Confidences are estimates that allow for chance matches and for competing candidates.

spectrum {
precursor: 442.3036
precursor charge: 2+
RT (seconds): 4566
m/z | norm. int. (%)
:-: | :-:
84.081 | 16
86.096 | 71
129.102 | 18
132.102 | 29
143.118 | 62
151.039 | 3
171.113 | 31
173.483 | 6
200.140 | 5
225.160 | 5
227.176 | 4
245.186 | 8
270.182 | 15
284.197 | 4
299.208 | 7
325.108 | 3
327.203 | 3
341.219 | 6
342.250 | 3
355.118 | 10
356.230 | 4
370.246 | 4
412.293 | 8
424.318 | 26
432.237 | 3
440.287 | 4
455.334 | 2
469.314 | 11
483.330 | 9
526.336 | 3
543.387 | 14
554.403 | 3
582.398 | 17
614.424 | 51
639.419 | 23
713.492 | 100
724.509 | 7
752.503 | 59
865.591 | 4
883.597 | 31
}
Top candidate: GLVAKGLLI
Certainty: weak, 50%
Also possible: GLVAKGLLL - weak, 50%
The I/L forms fit the peaks equally well.
Ions assigned (top candidate): 84.081 immonium K-NH3 | 86.096 immonium L/I | 132.102 y1 | 143.118 a2 | 171.113 b2 | 200.140 AK internal | 227.176 y2-H2O | 245.186 y2 | 270.182 b3 | 284.197 LVA internal | 299.208 VAK internal | 341.219 b4 | 356.230 VAKG internal | 370.246 AKGL internal | 412.293 LVAK internal | 469.314 b5 | 526.336 b6 | 543.387 y5 | 614.424 y6 | 639.419 b7 | 713.492 y7 | 724.509 a8 | 752.503 b8 | 883.597 prec

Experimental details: Sampled organism(s): Homo sapiens. The sample: run type: fraction series; strain: SK-N-MC expressing HLA-A*02:01; material: cells; health: Ewing sarcoma; treatment: untreated; extract: HLA class I peptides (bb7.2 immunoprecipitation); fraction: 10. No protease digestion was performed before the peptides were measured. Instrument for these spectra: Orbitrap Fusion.